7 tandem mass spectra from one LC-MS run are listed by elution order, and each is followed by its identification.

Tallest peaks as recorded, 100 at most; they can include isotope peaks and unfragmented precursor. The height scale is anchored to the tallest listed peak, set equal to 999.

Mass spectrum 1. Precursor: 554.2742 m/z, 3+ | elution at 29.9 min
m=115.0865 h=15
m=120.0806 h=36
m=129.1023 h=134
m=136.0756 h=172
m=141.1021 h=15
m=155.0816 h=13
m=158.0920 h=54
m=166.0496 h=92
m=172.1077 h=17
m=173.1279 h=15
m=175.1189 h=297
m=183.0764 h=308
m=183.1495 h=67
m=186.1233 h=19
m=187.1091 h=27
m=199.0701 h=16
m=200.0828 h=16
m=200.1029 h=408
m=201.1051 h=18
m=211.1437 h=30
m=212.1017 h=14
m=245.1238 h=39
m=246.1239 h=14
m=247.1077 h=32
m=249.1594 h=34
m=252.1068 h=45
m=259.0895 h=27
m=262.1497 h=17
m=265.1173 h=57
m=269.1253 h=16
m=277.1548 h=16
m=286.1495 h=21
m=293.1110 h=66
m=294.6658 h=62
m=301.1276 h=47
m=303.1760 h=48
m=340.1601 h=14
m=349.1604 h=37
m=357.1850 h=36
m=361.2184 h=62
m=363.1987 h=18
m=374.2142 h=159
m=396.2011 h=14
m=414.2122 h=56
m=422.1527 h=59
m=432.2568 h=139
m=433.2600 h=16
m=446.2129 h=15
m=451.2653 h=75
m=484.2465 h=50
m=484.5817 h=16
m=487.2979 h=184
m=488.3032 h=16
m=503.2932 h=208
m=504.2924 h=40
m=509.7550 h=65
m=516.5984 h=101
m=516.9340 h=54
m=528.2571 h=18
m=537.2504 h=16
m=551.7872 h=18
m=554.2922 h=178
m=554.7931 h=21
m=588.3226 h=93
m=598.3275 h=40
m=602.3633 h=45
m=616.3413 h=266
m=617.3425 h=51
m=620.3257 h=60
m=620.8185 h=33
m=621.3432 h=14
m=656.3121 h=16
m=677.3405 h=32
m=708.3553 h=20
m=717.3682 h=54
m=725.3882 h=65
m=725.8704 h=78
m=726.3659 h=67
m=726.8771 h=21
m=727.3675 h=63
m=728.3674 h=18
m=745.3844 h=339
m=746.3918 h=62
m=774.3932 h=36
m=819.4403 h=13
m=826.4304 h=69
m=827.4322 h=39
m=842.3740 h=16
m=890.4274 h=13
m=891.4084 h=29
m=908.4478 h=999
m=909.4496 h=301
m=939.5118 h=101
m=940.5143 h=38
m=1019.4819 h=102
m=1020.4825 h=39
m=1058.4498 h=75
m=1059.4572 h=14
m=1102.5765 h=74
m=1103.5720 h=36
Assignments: y1 at 175.1189, y5 at 503.2932, imm Y at 136.0756, y4 at 432.2568, b9 at 1058.4498, y3 at 361.2184, b3 at 414.2122, y1-NH3 at 158.0920, y6 at 602.3633, y5 isotope at 504.2924, y2-NH3 at 245.1238, a2 at 249.1594, b4 at 528.2571, y3-H2O²⁺ at 172.1077, y2 at 262.1497, b2 at 277.1548, y4 isotope at 433.2600, b5 at 656.3121, b7 at 842.3740, b3-H2O at 396.2011, b9 isotope at 1059.4572
First choice: IYHNQADTDVAAVSR selected as M+1 (confidence 0.99)

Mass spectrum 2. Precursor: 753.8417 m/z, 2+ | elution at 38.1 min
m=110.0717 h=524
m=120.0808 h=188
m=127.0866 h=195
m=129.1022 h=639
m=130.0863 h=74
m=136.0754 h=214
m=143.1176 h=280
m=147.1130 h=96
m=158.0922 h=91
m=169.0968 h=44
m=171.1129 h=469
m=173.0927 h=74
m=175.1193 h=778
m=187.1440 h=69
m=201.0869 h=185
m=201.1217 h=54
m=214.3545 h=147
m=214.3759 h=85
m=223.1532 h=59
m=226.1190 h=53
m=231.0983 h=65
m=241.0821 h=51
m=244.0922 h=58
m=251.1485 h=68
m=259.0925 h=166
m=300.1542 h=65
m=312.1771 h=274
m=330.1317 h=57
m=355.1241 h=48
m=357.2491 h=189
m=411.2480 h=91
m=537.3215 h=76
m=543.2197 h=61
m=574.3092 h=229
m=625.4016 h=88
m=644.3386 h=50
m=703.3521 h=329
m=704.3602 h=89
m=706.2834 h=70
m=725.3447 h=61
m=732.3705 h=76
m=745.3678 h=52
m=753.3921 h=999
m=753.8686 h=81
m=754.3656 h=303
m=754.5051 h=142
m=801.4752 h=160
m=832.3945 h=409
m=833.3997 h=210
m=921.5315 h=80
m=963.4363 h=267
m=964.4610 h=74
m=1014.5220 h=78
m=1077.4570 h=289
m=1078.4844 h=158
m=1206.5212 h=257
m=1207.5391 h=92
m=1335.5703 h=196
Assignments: y1 at 175.1193, imm H at 110.0717, b2 at 171.1129, y6 at 832.3945, y5 at 703.3521, a2 at 143.1176, y2 at 312.1771, y7 at 963.4363, y9 at 1206.5212, y4 at 574.3092, imm Y at 136.0754, y6 isotope at 833.3997, y10 at 1335.5703, int(AE) at 201.0869, int(EE) at 259.0925, y3 at 411.2480, y1-NH3 at 158.0922, y5 isotope at 704.3602, int(AE-CO) at 173.0927, int(EE-CO) at 231.0983, b3 at 300.1542, int(EN) at 244.0922, int(AEE) at 330.1317, int(EE-H2O) at 241.0821
First choice: VAEENMEEYVHR selected as M+1 (confidence 0.99)

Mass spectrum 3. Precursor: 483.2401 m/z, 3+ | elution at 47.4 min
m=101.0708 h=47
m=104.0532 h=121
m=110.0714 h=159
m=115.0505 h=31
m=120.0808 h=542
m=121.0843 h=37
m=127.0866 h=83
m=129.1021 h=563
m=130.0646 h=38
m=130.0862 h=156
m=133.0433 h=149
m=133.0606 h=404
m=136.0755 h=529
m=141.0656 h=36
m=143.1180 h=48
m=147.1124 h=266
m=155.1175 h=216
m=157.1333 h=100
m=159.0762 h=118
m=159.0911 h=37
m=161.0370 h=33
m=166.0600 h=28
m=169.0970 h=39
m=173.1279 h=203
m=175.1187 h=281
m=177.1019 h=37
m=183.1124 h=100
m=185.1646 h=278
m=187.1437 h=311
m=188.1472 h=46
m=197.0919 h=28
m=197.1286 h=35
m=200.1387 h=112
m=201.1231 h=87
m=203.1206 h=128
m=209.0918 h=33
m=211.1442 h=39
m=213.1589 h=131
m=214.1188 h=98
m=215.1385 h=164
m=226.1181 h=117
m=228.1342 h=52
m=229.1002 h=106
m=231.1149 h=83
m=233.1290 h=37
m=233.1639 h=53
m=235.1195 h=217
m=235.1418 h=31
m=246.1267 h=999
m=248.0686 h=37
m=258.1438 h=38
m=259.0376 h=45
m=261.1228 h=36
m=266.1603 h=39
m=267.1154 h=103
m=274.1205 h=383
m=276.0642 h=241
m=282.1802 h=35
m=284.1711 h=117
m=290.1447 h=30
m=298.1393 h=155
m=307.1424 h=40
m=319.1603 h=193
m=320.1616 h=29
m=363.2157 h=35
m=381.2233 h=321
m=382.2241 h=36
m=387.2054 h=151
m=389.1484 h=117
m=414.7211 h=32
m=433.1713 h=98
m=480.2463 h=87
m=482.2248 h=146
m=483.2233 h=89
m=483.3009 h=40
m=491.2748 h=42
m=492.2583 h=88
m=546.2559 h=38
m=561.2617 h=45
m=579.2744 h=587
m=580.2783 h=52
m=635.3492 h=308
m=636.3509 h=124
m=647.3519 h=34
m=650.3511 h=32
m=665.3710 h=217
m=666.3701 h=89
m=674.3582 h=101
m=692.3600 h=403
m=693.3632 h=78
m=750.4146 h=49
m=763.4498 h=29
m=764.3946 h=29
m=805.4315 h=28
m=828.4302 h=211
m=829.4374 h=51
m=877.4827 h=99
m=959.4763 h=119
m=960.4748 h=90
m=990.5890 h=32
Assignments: y1-H2O at 129.1021, imm Y at 136.0755, y3 at 381.2233, y1 at 147.1124, b2 at 276.0642, y6 at 665.3710, y7 at 828.4302, imm H at 110.0714, y1-NH3 at 130.0862, imm C(cam) at 133.0433, imm M at 104.0532, y8 at 959.4763, b3 at 389.1484, y2 at 284.1711, y8 isotope at 960.4748, y6 isotope at 666.3701, y4-NH3 at 492.2583, y7 isotope at 829.4374, imm Q at 101.0708, y4-H2O at 491.2748, y2-H2O at 266.1603, a2 at 248.0686, y3 isotope at 382.2241, y3-H2O at 363.2157, y7²⁺ at 414.7211, int(YGV) at 320.1616
First choice: DC[Carbamidomethyl]LVMYGVQPHK selected as M+1 (confidence 0.90)

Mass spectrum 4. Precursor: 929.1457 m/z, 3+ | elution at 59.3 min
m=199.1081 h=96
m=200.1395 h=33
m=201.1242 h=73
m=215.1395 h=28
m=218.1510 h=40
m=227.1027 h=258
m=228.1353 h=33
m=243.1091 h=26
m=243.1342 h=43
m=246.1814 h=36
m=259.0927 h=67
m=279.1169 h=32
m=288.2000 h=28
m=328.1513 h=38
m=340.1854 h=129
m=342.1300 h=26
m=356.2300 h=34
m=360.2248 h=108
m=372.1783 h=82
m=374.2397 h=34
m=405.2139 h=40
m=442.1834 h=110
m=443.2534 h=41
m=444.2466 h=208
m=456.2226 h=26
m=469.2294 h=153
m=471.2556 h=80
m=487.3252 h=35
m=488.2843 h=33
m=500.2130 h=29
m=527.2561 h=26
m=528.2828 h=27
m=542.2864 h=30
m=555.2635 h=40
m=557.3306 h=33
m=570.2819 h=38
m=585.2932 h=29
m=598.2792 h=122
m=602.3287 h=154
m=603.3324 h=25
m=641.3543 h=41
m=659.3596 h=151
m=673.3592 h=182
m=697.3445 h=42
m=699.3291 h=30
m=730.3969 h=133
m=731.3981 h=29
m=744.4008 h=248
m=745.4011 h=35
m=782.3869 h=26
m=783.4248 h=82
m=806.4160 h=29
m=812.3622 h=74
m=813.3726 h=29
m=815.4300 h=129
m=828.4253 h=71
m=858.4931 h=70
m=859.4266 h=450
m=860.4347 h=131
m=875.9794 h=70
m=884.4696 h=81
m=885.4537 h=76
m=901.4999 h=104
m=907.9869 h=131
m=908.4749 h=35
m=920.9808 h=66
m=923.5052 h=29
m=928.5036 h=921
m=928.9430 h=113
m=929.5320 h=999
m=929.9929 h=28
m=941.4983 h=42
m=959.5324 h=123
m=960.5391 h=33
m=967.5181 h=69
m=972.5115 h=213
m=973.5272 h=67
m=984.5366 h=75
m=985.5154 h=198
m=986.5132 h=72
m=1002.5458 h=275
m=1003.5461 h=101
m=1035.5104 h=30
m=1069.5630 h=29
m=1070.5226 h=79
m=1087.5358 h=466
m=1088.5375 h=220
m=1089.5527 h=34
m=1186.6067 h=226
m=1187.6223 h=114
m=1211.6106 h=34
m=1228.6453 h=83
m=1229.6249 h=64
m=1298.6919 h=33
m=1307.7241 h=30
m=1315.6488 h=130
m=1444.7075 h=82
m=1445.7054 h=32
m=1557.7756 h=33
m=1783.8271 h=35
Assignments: y10 at 1087.5358, y8 at 859.4266, b9 at 1002.5458, int(PE) at 227.1027, y7 at 744.4008, y11 at 1186.6067, y10 isotope at 1088.5375, y9 at 972.5115, b9-NH3 at 985.5154, y6 at 673.3592, y5 at 602.3287, int(PELE) at 469.2294, b6 at 659.3596, b7 at 730.3969, y8 isotope at 860.4347, y12 at 1315.6488, int(PEL) at 340.1854, y3 at 360.2248, b8 at 901.4999, b9 isotope at 1003.5461, int(TP) at 199.1081, b11 at 1228.6453, y13 at 1444.7075, int(ELE) at 372.1783, b8-NH3 at 884.4696, y4-NH3 at 471.2556, y10-NH3 at 1070.5226, b9-H2O at 984.5366, int(TV) at 201.1242, b9-NH3 isotope at 986.5132, int(EE) at 259.0927, y22²⁺ at 1229.6249, int(EL) at 243.1342, int(PELEEV) at 697.3445, b6-H2O at 641.3543, int(TPE) at 328.1513, y2 at 246.1814, y7 isotope at 745.4011, b11-NH3 at 1211.6106, y14 at 1557.7756, b2 at 200.1395, y4 at 488.2843, y13 isotope at 1445.7054, y5-NH3 at 585.2932, b7 isotope at 731.3981, int(EL-CO) at 215.1395, int(NQNV) at 456.2226, int(NQ) at 243.1091, y5 isotope at 603.3324
First choice: KAQMTVAK[Carbamyl]TPELEEVDIDAANQNVK (confidence 0.90)

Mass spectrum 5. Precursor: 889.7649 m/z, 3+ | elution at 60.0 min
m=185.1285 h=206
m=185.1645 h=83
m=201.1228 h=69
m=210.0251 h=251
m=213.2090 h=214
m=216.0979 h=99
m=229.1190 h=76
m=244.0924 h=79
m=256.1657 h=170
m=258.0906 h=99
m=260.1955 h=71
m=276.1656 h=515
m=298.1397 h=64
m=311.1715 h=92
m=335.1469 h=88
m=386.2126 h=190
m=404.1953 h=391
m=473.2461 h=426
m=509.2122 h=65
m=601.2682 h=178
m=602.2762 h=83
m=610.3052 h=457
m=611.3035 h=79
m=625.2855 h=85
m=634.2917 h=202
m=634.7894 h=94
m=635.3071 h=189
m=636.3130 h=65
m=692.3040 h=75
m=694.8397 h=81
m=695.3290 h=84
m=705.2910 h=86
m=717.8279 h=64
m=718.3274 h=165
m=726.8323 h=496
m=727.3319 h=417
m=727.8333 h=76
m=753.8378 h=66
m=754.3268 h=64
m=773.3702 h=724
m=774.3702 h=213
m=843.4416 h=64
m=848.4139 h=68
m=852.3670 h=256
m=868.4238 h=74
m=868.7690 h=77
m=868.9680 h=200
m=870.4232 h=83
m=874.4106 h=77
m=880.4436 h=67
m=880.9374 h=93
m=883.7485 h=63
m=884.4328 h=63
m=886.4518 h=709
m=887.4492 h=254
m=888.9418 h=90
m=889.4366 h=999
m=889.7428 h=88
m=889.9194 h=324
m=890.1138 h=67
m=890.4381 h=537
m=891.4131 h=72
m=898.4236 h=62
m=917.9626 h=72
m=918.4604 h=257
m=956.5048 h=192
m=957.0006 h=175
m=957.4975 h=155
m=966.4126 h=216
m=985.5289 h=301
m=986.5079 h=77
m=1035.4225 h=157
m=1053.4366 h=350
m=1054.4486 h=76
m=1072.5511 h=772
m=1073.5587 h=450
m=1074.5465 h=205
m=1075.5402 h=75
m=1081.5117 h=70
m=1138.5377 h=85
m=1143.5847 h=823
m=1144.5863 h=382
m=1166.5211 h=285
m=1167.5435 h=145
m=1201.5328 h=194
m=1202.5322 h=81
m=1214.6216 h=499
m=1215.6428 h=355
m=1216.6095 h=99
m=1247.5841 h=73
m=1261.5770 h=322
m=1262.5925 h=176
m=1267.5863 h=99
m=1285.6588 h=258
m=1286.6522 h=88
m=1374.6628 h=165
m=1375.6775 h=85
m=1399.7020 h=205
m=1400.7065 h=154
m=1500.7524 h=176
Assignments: y10 at 1143.5847, y9 at 1072.5511, y6 at 773.3702, y7 at 886.4518, y11 at 1214.6216, b14²⁺ at 726.8323, y5 at 610.3052, y9 isotope at 1073.5587, y4 at 473.2461, b14²⁺ isotope at 727.3319, y10 isotope at 1144.5863, b10 at 1053.4366, y8 at 985.5289, b11 at 1166.5211, y12 at 1285.6588, b7 at 852.3670, y7 isotope at 887.4492, b9 at 966.4126, y6 isotope at 774.3702, y13 at 1399.7020, y21²⁺ at 1074.5465, b12²⁺ at 634.2917, y3 at 386.2126, y14 at 1500.7524, b14-NH3²⁺ at 718.3274, b10-H2O at 1035.4225, y13 isotope at 1400.7065, int(QS) at 216.0979, b12 at 1267.5863, b12²⁺ isotope at 634.7894, y12 isotope at 1286.6522, b6 at 705.2910, b12-H2O²⁺ at 625.2855, y5 isotope at 611.3035, b14²⁺ 2nd isotope at 727.8333, b10 isotope at 1054.4486, int(SL) at 201.1228, b15-NH3²⁺ at 753.8378, b14-H2O²⁺ at 717.8279, p-NH3³⁺ at 883.7485
First choice: RQSM[Oxidation]EGFGGSLTNAAASVIYHSPNR selected as M+1 (confidence 0.99)

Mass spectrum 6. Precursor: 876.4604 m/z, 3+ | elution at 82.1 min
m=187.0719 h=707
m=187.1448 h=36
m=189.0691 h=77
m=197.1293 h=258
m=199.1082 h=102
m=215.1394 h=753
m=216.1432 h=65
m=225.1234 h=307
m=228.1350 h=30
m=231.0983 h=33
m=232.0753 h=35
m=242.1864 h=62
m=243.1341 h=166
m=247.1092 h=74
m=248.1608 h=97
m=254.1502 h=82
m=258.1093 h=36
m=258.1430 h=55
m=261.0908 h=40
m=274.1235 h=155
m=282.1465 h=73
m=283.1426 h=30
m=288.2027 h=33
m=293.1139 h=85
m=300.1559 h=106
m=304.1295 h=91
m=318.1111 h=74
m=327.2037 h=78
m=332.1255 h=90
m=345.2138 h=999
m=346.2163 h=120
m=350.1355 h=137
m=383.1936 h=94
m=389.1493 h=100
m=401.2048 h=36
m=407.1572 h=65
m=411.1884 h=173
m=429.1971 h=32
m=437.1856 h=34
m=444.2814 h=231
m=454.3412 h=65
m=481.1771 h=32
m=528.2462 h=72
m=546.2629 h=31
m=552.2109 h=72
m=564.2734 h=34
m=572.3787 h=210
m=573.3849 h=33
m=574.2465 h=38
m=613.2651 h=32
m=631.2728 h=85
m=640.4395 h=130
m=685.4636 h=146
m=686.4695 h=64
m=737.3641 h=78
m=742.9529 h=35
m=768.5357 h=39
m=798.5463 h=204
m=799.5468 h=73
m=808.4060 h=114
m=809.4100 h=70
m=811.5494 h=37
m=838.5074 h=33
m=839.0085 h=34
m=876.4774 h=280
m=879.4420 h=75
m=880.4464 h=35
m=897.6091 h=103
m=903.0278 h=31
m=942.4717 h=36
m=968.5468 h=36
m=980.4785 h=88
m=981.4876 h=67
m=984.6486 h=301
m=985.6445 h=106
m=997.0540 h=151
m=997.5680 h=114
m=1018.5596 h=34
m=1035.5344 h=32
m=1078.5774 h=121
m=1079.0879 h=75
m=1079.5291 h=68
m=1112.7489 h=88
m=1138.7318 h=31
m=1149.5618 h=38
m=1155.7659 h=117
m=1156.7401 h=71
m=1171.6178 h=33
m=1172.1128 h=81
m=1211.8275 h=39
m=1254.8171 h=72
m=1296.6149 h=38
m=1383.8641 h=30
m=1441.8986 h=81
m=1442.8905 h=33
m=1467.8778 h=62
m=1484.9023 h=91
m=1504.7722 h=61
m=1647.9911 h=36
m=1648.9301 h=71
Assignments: y3 at 345.2138, a2 at 215.1394, int(GE) at 187.0719, b2-H2O at 225.1234, y9 at 984.6486, int(VP) at 197.1293, y4 at 444.2814, y5 at 572.3787, y7 at 798.5463, b4-H2O at 411.1884, b2 at 243.1341, y6 at 685.4636, int(GEY) at 350.1355, y3 isotope at 346.2163, y10 at 1155.7659, y9 isotope at 985.6445, b3 at 300.1559, y8 at 897.6091, int(PT) at 199.1082, int(GMEA) at 389.1493, y2 at 248.1608, y13 at 1484.9023, int(MEA) at 332.1255, int(EY) at 293.1139, b6-H2O at 631.2728, y3-H2O at 327.2037, int(GM) at 189.0691, int(GME) at 318.1111, b3-H2O at 282.1465, y7 isotope at 799.5468, y11 at 1254.8171, int(VIIK) at 454.3412, int(GEYG) at 407.1572, a2 isotope at 216.1432, y6 isotope at 686.4695, y13-NH3 at 1467.8778, int(IK) at 242.1864, int(ME) at 261.0908, b5-H2O at 574.2465, y14 at 1647.9911, a4 at 401.2048, y13²⁺ at 742.9529, y18²⁺ at 1018.5596, y5 isotope at 573.3849, int(TE) at 231.0983, b4 at 429.1971, int(EYGM) at 481.1771, y10-NH3 at 1138.7318, y12 at 1383.8641
First choice: ELGEYGMEAYTEVK[Carbamyl]SVIIKVPTK (confidence 0.90)

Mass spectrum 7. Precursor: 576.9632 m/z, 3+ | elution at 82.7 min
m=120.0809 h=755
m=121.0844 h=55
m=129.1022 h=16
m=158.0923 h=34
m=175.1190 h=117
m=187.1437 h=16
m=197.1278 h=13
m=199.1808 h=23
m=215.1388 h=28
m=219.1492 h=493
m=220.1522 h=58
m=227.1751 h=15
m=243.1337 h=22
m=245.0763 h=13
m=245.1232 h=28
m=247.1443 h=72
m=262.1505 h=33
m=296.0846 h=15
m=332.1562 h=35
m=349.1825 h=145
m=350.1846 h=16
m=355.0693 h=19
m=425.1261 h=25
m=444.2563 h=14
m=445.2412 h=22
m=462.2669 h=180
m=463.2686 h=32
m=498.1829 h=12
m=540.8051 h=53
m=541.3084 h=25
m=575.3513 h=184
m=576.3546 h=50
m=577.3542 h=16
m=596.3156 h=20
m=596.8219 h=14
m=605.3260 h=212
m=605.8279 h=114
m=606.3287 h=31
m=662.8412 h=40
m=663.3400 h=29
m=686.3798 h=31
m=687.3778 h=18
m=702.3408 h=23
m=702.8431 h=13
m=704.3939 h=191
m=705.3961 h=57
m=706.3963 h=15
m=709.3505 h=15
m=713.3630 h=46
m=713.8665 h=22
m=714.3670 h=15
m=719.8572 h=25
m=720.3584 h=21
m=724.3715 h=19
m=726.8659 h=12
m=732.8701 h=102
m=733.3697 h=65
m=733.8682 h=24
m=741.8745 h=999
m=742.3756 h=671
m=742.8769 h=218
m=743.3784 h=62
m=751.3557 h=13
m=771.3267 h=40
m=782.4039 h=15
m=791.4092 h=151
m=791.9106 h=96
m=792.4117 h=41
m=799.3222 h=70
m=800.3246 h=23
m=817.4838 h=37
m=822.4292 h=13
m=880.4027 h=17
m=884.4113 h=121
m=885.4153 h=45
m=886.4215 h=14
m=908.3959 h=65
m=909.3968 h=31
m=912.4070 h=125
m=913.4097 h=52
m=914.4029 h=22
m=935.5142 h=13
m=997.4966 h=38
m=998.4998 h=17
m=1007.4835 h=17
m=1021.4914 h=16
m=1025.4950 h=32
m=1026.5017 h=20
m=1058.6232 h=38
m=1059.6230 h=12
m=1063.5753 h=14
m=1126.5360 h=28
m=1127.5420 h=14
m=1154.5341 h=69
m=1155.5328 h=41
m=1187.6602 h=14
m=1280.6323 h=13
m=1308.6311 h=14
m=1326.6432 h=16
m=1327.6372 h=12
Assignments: y14²⁺ at 741.8745, imm F at 120.0809, y14²⁺ isotope at 742.3756, a2 at 219.1492, y14²⁺ 2nd isotope at 742.8769, y6 at 704.3939, y5 at 575.3513, y4 at 462.2669, y15²⁺ at 791.4092, y3 at 349.1825, b9 at 912.4070, a9 at 884.4113, y1 at 175.1190, y14-H2O²⁺ at 732.8701, y15²⁺ isotope at 791.9106, b2 at 247.1443, b8 at 799.3222, b11 at 1154.5341, y14-H2O²⁺ isotope at 733.3697, y14²⁺ 3rd isotope at 743.3784, a2 isotope at 220.1522, y6 isotope at 705.3961, imm F isotope at 121.0844, b9 isotope at 913.4097, y5 isotope at 576.3546, y13²⁺ at 713.3630, a9 isotope at 885.4153, b11 isotope at 1155.5328, y15²⁺ 2nd isotope at 792.4117, a8 at 771.3267, y12²⁺ at 662.8412, a10 at 997.4966, y10 at 1058.6232, y7 at 817.4838, y3-NH3 at 332.1562, y1-NH3 at 158.0923, y2 at 262.1505, b10 at 1025.4950, y4 isotope at 463.2686, y6-H2O at 686.3798, y12²⁺ isotope at 663.3400, a11 at 1126.5360, y2-NH3 at 245.1232, int(IE-CO) at 215.1388, int(GTD[Cation:Na]E) at 425.1261, y14-H2O²⁺ 2nd isotope at 733.8682, int(LI-CO) at 199.1808, b8 isotope at 800.3246, int(IE) at 243.1337, y13²⁺ isotope at 713.8665, y4-NH3 at 445.2412, b10 isotope at 1026.5017, y6-H2O isotope at 687.3778, b10-H2O at 1007.4835, a10 isotope at 998.4998, y3 isotope at 350.1846, y5 2nd isotope at 577.3542, int(LI) at 227.1751, y6 2nd isotope at 706.3963, y15-H2O²⁺ at 782.4039, y13²⁺ 2nd isotope at 714.3670, int(GTD[Cation:Na]) at 296.0846, a11 isotope at 1127.5420, y11 at 1187.6602, y4-H2O at 444.2563, a9 2nd isotope at 886.4215, y10 isotope at 1059.6230
First choice: FVGTDEGALIEILSSR with a sodium ion in place of a proton (+21.982 Da) (unlocalised) (confidence 0.90)

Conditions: The material is from Dreissena polymorpha. Protease: trypsin. Acquisition was done on Q Exactive.